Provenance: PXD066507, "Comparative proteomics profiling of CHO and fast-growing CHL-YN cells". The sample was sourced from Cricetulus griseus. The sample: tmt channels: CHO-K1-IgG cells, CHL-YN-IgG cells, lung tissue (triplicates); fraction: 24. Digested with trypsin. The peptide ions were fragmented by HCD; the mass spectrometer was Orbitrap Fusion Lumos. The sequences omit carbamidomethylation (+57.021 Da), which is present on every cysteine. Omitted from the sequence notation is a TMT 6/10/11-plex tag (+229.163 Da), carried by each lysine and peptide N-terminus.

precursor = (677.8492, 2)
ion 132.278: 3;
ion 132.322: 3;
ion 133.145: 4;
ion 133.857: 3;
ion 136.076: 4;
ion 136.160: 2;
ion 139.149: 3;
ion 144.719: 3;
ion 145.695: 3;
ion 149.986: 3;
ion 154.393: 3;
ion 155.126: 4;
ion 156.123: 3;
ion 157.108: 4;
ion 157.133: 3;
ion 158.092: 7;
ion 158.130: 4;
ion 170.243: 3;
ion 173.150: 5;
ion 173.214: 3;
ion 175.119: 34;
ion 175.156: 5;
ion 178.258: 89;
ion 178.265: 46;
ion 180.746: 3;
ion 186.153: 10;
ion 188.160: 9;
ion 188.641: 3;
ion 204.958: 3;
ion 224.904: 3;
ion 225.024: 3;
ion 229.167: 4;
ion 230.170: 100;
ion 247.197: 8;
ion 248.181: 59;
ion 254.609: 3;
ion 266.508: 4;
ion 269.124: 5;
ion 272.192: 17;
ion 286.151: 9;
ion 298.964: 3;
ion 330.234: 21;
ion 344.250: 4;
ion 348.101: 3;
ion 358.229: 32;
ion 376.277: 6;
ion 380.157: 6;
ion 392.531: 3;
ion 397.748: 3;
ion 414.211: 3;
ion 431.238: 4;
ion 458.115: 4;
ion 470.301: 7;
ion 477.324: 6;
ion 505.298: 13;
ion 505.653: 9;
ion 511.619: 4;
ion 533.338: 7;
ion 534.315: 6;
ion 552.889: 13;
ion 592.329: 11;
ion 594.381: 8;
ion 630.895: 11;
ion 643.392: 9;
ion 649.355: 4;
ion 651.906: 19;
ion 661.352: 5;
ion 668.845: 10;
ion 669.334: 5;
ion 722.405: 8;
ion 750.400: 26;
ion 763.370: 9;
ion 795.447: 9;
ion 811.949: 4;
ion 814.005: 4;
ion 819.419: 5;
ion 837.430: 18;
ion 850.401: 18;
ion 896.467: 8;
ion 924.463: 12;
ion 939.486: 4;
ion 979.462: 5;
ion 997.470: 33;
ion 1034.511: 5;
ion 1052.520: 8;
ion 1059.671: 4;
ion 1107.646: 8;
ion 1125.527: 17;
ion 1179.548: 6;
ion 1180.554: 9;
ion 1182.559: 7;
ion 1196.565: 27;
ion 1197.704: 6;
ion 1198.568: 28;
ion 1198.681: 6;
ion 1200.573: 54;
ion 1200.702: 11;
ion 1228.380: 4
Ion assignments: 175.119 y1 +R; 431.238 y3 +QQ; 763.370 y7; 850.401 y8 +S; 997.470 y9 +F; 358.229 b1 +Q; 505.298 b2 +F; 592.329 b3 +S; 750.400 b5 +SA; 837.430 b6 +S; 924.463 b7 +S; 1052.520 b8 +Q; 157.108 y1-H2O; 158.092 y1-NH3; 286.151 y2-NH3; 414.211 y3-NH3; 979.462 y9-H2O; 661.352 b4-H2O; 819.419 b6-H2O; 1034.511 b8-H2O; 330.234 a1; 722.405 a5; 896.467 a7; 668.845 p-H2O(2+); 669.334 p-NH3(2+); 230.170 tag ion
Leading candidate: QFSSASSQQR - 99%
PTMs: only the fixed ones | Elemental formula: C53[13C]4H92N17[15N]O20 | Error: -0.1 ppm | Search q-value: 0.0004